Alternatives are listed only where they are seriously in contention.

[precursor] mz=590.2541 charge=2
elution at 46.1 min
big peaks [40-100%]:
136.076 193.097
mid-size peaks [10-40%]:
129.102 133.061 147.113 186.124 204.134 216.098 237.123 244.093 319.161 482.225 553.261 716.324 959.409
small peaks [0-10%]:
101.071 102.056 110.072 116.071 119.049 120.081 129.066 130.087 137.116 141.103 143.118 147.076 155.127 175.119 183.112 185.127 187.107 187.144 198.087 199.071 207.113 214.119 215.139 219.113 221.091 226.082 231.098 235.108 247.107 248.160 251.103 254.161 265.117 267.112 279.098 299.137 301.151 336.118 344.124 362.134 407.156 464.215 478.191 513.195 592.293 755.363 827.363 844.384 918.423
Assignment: GYDQYAYDGK - very strong
Elemental formula: C53H70N12O19
Backbone bonds with an ion: 8 of 9
Neutral mass: 1178.494 Da
Peak assignments: 147.113 -> y1 | 204.134 -> y2 | 319.161 -> y3 | 482.225 -> y4 | 553.261 -> y5 | 716.324 -> y6 | 844.384 -> y7 | 959.409 -> y8 | 221.091 -> b2 | 336.118 -> b3 | 129.102 -> y1-H2O | 130.087 -> y1-NH3 | 186.124 -> y2-H2O | 187.107 -> y2-NH3 | 301.151 -> y3-H2O | 464.215 -> y4-H2O | 827.363 -> y7-NH3 | 193.097 -> a2 | 207.113 -> internal-YA-CO | 216.098 -> internal-DQ-CO | 235.108 -> internal-YA | 244.093 -> internal-DQ | 251.103 -> internal-YD-CO | 279.098 -> internal-YD | 407.156 -> internal-YDQ | 478.191 -> internal-DQYA | 513.195 -> internal-YAYD | 101.071 -> imm Q | 136.076 -> imm Y

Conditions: Taxonomy: Homo sapiens. Conditions of this sample: material: breast tumour tissue (FFPE) spiked with super-SILAC mix. Fragmentation was done with HCD.